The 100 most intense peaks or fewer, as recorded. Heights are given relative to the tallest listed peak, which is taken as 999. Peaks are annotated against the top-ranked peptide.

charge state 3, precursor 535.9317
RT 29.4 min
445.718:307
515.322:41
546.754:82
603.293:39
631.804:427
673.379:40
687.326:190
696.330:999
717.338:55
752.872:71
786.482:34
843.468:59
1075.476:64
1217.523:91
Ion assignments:
y7++: 445.72
y9++ +SD: 546.75
y10++ +I: 603.29
y11++ +G: 631.80
y12++ +E: 696.33
y13++ +L: 752.87
y9-NH3: 1075.48
y12-H2O++: 687.33
Peptide matches:
1) TLEGISDIRDESDR (confidence 90%)
Precursor mass error: +5.6 ppm; Order not shown by the fragments: S6-D7, I8-R14

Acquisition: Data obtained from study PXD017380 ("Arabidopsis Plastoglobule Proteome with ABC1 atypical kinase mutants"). Biological source: Arabidopsis thaliana. Recorded for this sample: strain: Col-0; time: 2.5 weeks growth; medium: soil, 16 hour photoperiod. For digestion, trypsin was used. Instrument: Q Exactive.